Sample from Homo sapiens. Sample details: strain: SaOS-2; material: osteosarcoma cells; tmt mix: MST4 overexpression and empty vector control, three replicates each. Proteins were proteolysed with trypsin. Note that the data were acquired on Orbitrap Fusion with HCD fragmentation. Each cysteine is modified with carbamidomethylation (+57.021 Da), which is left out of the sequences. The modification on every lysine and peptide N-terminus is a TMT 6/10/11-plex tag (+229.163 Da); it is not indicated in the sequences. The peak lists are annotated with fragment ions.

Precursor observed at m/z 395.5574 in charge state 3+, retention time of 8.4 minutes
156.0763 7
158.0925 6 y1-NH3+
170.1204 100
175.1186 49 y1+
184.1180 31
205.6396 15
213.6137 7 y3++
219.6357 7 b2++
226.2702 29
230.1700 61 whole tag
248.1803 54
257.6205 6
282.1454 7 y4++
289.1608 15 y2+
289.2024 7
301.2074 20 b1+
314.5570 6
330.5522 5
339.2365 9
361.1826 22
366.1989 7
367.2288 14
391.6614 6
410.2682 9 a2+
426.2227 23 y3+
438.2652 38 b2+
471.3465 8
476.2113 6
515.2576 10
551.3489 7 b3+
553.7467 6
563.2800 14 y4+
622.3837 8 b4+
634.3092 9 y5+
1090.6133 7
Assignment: AHLAHHNR
Reliability: very strong, 99%
Other candidates: none
Modified residues: only the fixed ones | Elemental formula: C48[13C]4H82N19[15N]O12 | Calculated monoisotopic mass: 1183.6526 Da | Intensity explained: 44% | Bonds covered: 7 of 7 | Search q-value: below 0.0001 | Source protein: Zinc finger protein 607 (ZNF607, Q96SK3) | Location: 434-441